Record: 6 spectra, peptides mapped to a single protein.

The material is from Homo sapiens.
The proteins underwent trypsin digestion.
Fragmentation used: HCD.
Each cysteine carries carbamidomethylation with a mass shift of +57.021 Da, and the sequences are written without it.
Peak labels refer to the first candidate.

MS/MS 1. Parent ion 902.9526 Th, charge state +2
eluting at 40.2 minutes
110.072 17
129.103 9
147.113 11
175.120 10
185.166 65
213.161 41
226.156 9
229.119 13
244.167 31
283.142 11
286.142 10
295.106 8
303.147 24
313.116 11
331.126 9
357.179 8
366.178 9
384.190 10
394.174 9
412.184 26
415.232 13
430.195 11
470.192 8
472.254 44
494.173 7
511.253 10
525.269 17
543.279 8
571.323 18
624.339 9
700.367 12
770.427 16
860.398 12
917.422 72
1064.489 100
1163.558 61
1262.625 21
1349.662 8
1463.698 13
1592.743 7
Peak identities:
* 147.113 = y1 +K
* 244.167 = y2 +P
* 415.232 = y4 +GN
* 472.254 = y5 +G
* 571.323 = y6 +V
* 700.367 = y7 +Q[Deamidated]
* 860.398 = y8 +C
* 917.422 = y9 +G
* 1064.489 = y10 +F
* 1163.558 = y11 +V
* 1262.625 = y12 +V
* 1349.662 = y13 +S
* 1463.698 = y15 +GG
* 1592.743 = y16 +E
* 213.161 = b2 +LV
* 543.279 = b6
* 129.103 = y1-H2O
* 226.156 = y2-H2O
* 525.269 = b6-H2O
* 624.339 = b7-H2O
* 185.166 = a2
* 229.119 = int VE
* 286.142 = int VEG
* 331.126 = int EGGS
* 494.173 = int FGCQ[Deamidated]
Peptide call: LVEGGSVVFGCQ[Deamidated]VGGNPK (secure, 99%)

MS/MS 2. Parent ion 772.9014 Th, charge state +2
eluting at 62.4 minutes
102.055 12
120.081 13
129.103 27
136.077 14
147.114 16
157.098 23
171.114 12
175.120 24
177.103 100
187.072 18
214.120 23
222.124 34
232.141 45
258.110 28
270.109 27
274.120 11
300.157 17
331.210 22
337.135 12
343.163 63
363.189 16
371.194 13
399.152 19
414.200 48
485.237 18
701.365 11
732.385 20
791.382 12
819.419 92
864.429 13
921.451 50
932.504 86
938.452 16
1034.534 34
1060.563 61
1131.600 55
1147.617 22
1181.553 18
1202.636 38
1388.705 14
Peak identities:
* 175.120 = y1 +R
* 232.141 = y2 +G
* 331.210 = y3 +V
* 732.385 = y6 +CQI
* 819.419 = y7 +S
* 932.504 = y8 +L
* 1060.563 = y9 +Q
* 1131.600 = y10 +A
* 1202.636 = y11 +A
* 1388.705 = y13 +GE
* 157.098 = b1 +[Carbamyl]-L
* 214.120 = b2 +G
* 343.163 = b3 +E
* 414.200 = b4 +A
* 485.237 = b5 +A
* 129.103 = a1
* 187.072 = int GE
* 258.110 = int GEA
* 102.055 = E immonium
Peptide call: [Carbamyl]-LGEAAQLSCQIVGR (secure, 99%)

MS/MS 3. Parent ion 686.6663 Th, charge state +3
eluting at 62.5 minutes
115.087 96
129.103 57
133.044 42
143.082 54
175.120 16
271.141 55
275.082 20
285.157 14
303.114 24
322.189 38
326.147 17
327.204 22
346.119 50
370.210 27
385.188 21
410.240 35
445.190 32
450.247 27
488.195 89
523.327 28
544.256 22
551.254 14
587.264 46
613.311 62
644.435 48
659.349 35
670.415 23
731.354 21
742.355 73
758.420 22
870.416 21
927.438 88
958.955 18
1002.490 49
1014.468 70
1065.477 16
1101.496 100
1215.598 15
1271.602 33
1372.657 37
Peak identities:
* 175.120 = y1 +R
* 322.189 = y2 +F
* 450.247 = y3 +Q
* 613.311 = y4 +Y
* 742.355 = y5 +E
* 870.416 = y6 +Q
* 927.438 = y7 +G
* 1014.468 = y8 +S
* 1101.496 = y9 +S
* 551.254 = y9++
* 1271.602 = y11 +GL
* 1372.657 = y12 +T
* 143.082 = b1 +[Carbamyl]-V
* 303.114 = b2 +C
* 488.195 = b4 +NA
* 587.264 = b5 +V
* 115.087 = a1
* 275.082 = int CN
* 285.157 = int NAV
* 346.119 = int CNA
* 445.190 = int CNAV
* 133.044 = C(cam) immonium
Peptide call: [Carbamyl]-VCNAVVTGLSSGQEYQFR (secure, 99%)

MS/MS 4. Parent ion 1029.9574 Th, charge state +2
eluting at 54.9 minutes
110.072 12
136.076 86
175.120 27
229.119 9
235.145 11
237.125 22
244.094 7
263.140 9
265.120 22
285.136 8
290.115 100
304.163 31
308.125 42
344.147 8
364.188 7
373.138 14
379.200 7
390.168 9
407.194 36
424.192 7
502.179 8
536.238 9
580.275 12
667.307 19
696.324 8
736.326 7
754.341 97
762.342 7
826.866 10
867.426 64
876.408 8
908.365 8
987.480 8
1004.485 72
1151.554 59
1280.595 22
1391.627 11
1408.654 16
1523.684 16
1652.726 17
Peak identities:
* 175.120 = y1 +R
* 304.163 = y2 +E
* 580.275 = y4 +FE
* 667.307 = y5 +S
* 754.341 = y6 +S
* 867.426 = y7 +I
* 1004.485 = y8 +H
* 1151.554 = y9 +F
* 1280.595 = y10 +E
* 1408.654 = y11 +Q
* 1523.684 = y12 +D
* 762.342 = y12++
* 1652.726 = y13 +E
* 826.866 = y13++
* 876.408 = y14++ +V
* 308.125 = b2 +[Carbamyl]-TY
* 407.194 = b3 +V
* 536.238 = b4 +E
* 908.365 = b7 +DQE
* 736.326 = y6-H2O
* 1391.627 = y11-NH3
* 696.324 = y11-NH3++
* 290.115 = b2-H2O
* 379.200 = a3
* 229.119 = int VE
* 235.145 = int YV-CO
* 244.094 = int DQ
* 263.140 = int YV
* 285.136 = int FH
* 344.147 = int VED
* 373.138 = int EDQ
* 502.179 = int EDQE
* 110.072 = H immonium
* 136.076 = Y immonium
Peptide call: [Carbamyl]-TYVEDQEFHISSFEER (secure, 99%)

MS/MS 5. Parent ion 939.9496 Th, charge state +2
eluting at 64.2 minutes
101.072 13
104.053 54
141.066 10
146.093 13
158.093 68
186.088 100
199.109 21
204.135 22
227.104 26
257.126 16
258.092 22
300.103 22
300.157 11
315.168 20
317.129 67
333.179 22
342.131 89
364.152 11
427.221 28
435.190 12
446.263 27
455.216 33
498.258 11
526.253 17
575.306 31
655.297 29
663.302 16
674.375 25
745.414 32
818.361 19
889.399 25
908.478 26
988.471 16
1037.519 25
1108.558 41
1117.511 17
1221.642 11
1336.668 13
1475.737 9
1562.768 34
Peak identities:
* 204.135 = y2 +GK
* 333.179 = y3 +E
* 446.263 = y4 +I
* 575.306 = y5 +E
* 674.375 = y6 +V
* 745.414 = y7 +A
* 908.478 = y8 +Y
* 1037.519 = y9 +E
* 1108.558 = y10 +A
* 1221.642 = y11 +I
* 1336.668 = y12 +D
* 1562.768 = y14 +PE
* 186.088 = b2 +NA
* 317.129 = b3 +M
* 315.168 = y3-H2O
* 300.103 = b3-NH3
* 158.093 = a2
* 199.109 = int PE-CO
* 227.104 = int PE
* 300.157 = int DIA
* 342.131 = int PED
* 364.152 = int AEY
* 435.190 = int AEYA
* 455.216 = int PEDI
* 526.253 = int PEDIA
* 655.297 = int PEDIAE
* 104.053 = M immonium
Peptide call: NAMPEDIAEYAVEIEGK (secure, 99%)

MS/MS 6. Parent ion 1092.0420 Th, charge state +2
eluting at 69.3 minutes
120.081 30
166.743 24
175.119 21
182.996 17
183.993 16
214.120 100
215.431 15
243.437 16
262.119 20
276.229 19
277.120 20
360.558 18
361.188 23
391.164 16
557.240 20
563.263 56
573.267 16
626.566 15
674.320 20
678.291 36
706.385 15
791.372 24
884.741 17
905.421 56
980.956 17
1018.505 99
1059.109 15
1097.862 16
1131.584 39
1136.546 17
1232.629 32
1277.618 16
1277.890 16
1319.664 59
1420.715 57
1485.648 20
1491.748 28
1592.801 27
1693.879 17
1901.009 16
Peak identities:
* 175.119 = y1 +R
* 563.263 = y4 +ECV
* 678.291 = y5 +N[Deamidated]
* 791.372 = y6 +I
* 905.421 = y7 +N
* 1018.505 = y8 +L
* 1131.584 = y9 +I
* 1232.629 = y10 +T
* 1319.664 = y11 +S
* 1420.715 = y12 +T
* 1491.748 = y13 +A
* 1592.801 = y14 +T
* 214.120 = b2 +VN
* 361.188 = b3 +F
* 573.267 = b5-H2O
* 674.320 = b6-H2O
* 262.119 = int NF
* 277.120 = int FE
* 391.164 = int NFE
* 120.081 = F immonium
Peptide call: VNFETTATSTILNIN[Deamidated]ECVR (secure, 99%)

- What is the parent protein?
  Titin (TTN, Q8WZ42).